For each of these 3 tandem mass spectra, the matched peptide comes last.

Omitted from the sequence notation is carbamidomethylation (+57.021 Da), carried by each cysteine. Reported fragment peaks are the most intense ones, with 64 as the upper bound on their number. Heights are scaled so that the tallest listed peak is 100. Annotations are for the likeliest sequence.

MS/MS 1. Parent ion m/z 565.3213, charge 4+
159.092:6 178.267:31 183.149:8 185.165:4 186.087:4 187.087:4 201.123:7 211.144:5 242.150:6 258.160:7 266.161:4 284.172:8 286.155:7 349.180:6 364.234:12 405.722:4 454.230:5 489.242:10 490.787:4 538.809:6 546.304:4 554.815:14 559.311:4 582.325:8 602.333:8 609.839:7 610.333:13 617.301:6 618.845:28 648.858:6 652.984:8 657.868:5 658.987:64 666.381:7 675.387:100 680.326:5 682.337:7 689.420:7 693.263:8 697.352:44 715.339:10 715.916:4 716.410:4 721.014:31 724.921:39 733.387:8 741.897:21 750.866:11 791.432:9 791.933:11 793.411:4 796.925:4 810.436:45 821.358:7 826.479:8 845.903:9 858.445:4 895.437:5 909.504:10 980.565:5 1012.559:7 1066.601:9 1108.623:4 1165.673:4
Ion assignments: 284.172 (y_2 +HK), 980.565 (y_8), 490.787 (y_8++), 1108.623 (y_9 +Q), 554.815 (y_9++), 618.845 (y_10++ +Q), 675.387 (y_11++ +L), 724.921 (y_12++ +V), 697.352 (b_6), 349.180 (b_6++), 810.436 (b_7 +I), 405.722 (b_7++), 909.504 (b_8 +V), 796.925 (b_14++), 266.161 (y_2-H2O), 546.304 (y_9-NH3++), 609.839 (y_10-H2O++), 610.333 (y_10-NH3++), 666.381 (y_11-H2O++), 715.916 (y_12-H2O++), 716.410 (y_12-NH3++), 680.326 (b_6-NH3), 793.411 (b_7-NH3), 201.123 (a_2), 186.087 (internal QG), 242.150 (internal LQ), 364.234 (internal LIH), 454.230 (internal PENI)
Hits: {"DLKPENIVLQQGEQRLIHK": "very high, 99%"}
Calculated mass: 2257.2543 Da
Precursor mass error: +0.8 ppm
Species: Homo sapiens

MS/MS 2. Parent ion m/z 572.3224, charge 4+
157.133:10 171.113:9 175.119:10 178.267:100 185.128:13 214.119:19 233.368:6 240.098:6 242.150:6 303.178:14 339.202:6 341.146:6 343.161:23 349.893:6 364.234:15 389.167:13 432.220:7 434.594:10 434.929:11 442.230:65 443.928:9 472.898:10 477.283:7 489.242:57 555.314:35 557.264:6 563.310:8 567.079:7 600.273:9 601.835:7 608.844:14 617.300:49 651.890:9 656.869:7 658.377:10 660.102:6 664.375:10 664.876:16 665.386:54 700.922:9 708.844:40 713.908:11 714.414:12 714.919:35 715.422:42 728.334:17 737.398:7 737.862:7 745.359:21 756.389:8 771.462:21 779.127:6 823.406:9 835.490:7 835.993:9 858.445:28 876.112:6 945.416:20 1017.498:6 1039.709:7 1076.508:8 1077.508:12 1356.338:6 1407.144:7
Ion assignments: 175.119 (y_1 +R), 303.178 (y_2 +Q), 432.220 (y_3 +E), 489.242 (y_4 +G), 617.300 (y_5 +Q), 745.359 (y_6 +Q), 858.445 (y_7 +L), 364.234 (b_3 +IIH), 608.844 (b_10++), 665.386 (b_11++ +I), 443.928 (b_11+++), 714.919 (b_12++ +V), 771.462 (b_13++ +L), 835.490 (b_14++ +Q), 600.273 (y_5-NH3), 728.334 (y_6-NH3), 656.869 (b_11-NH3++), 341.146 (internal PEN), 715.422 (b_12++ iso1), 835.993 (b_14++ iso1)
Hits: {"IIHRDLKPENIVLQQGEQR": "very high, 99%"}
Calculated mass: 2285.2604 Da
Precursor mass error: +0.0 ppm
Species: Homo sapiens

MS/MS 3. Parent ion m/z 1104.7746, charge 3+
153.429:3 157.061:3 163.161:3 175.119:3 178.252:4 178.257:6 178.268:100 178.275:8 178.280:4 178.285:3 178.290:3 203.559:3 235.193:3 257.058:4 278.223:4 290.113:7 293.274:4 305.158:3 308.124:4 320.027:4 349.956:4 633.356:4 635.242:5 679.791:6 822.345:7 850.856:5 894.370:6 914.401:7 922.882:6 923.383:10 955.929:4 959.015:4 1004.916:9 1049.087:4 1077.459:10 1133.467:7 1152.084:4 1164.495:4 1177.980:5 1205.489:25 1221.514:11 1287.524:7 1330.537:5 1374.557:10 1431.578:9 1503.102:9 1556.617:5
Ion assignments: 175.119 (y_1 +R), 914.401 (y_10), 1077.459 (y_11 +Y), 1164.495 (y_12 +S), 1221.514 (y_13 +G), 679.791 (y_14++ +H), 822.345 (y_19++), 850.856 (y_20++ +G), 894.370 (y_21++ +S), 922.882 (y_22++ +G), 1133.467 (y_27++), 1205.489 (y_29++ +GS), 1330.537 (y_31++ +SY), 1503.102 (y_36++), 308.124 (b_3 +GSY), 290.113 (b_3-H2O), 635.242 (b_8-H2O), 923.383 (y_22++ iso1)
Hits: {"GSYGSGGSSYGSGGGSYGSGGGGGGHGSYGSGSSSGGYR": "high, 90%"}
Calculated mass: 3311.3008 Da
Precursor mass error: +0.3 ppm
Species: Homo sapiens

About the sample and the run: The sample is from Homo sapiens. Monomeric IKKbeta incubated with an IkBalpha peptide, crosslinked with EDC (zero-length) or BS3 (amine-reactive), digested and analysed on an Orbitrap Fusion Lumos for crosslink identification. Proteins were digested with trypsin. These spectra were measured on Orbitrap Fusion Lumos.